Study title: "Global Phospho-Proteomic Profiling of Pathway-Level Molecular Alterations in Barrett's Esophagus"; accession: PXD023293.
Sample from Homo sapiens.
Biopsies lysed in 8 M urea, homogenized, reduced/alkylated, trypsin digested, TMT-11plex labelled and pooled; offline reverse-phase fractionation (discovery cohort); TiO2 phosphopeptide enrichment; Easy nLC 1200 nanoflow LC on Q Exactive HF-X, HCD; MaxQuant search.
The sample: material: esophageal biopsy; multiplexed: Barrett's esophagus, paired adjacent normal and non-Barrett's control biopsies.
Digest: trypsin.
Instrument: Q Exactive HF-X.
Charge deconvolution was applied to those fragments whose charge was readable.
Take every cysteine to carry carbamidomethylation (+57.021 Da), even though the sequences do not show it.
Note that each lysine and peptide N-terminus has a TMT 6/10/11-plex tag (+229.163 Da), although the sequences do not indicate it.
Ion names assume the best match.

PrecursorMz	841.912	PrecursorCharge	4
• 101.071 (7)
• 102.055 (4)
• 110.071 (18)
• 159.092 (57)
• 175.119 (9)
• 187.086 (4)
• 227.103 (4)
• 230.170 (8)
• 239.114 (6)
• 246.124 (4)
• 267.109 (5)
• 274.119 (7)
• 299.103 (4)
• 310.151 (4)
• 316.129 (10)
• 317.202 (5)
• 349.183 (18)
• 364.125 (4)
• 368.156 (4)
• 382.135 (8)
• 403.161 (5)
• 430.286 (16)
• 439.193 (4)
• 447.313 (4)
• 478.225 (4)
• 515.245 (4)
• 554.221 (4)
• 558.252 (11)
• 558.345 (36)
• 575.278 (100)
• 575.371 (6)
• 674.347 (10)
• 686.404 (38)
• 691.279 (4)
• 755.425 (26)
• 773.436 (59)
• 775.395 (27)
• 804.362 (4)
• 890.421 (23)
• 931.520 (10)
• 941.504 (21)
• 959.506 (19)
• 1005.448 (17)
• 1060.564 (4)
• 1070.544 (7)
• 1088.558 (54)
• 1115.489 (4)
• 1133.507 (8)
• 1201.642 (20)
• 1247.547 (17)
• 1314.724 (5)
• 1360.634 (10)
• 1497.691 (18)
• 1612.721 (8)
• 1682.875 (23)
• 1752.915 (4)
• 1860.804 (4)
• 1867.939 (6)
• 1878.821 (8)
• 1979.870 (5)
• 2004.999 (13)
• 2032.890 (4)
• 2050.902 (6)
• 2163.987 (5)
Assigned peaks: {"immonium Q": 101.071, "immonium E": 102.055, "immonium H": 110.071, "immonium W": 159.092, "y1": 175.119, "int PE": 227.103, "tag ion": 230.170, "int TH": 239.114, "int SW-CO": 246.124, "int HE": 267.109, "int SW": 274.119, "int ATH": 310.151, "int WE": 316.129, "b1": 317.202, "y3": 349.183, "int HEN(deam)-H2O": 364.125, "int THE": 368.156, "int HEN(deam)": 382.135, "int SWE": 403.161, "b2": 430.286, "int ATHE": 439.193, "y4": 478.225, "y5-NH3": 558.252, "b3": 558.345, "y5": 575.278, "y6": 674.347, "b4": 686.404, "b5-H2O": 755.425, "b5": 773.436, "y7": 775.395, "y8": 890.421, "a6": 931.520, "b6-H2O": 941.504, "b6": 959.506, "y9": 1005.448, "a7": 1060.564, "b7-H2O": 1070.544, "b7": 1088.558, "y10-H2O": 1115.489, "y10": 1133.507, "b8": 1201.642, "y11": 1247.547, "b9": 1314.724, "y12": 1360.634, "y13": 1497.691, "y14": 1612.721, "b13": 1752.915, "y16-H2O": 1860.804, "b14": 1867.939, "y16": 1878.821, "y17": 1979.870, "b15": 2004.999, "y18-H2O": 2032.890, "y18": 2050.902, "y19": 2163.987}
Rank 1: SLQQSWELLATHEN(deam)HLNQDDTVPESSR
Probability: 99%
Formula: C140[13C]4H223N40[15N]O52
Explained intensity: 94%
Backbone bonds with an ion: 24 of 26
Protein match: Periplakin (PPL, O60437)
Residues: 620-646
Organism: Homo sapiens
Residues whose order the peaks leave open: H12-E13